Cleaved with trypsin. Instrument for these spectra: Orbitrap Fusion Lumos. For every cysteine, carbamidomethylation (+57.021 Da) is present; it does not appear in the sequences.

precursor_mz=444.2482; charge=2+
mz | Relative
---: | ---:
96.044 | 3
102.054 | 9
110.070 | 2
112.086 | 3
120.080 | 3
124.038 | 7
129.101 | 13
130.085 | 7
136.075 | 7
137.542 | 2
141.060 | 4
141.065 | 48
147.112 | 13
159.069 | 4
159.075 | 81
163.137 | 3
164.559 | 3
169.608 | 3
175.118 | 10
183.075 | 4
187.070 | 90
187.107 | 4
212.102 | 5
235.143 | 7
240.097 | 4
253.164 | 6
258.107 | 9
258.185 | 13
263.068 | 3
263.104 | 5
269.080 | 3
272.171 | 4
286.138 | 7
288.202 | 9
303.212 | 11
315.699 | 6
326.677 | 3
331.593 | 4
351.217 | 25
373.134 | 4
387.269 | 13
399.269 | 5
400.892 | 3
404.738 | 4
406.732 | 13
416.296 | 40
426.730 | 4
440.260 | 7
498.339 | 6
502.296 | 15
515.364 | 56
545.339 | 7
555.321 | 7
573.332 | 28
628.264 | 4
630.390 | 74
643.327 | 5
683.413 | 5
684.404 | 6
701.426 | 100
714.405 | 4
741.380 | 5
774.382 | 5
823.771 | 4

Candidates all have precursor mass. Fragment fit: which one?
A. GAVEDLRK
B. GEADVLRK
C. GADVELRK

Final answer: B, GEADVLRK.

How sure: 0.99
Marked peaks: imm(E) = 102.054; imm(R-NH3) = 112.086; y1-H2O = 129.101; y1-NH3 = 130.085; y1 = 147.112; a2 = 159.075; b2 = 187.070; b3-H2O = 240.097; b3 = 258.107; y4++ = 258.185; ADV internal = 286.138; y2 = 303.212; y5++ = 315.699; y6++ = 351.217; b4 = 373.134; y3-NH3 = 399.269; y7-H2O++ = 406.732; y3 = 416.296; y4-NH3 = 498.339; y4 = 515.364; y5 = 630.390; y6-H2O = 683.413; y6-NH3 = 684.404; y6 = 701.426; b7 = 741.380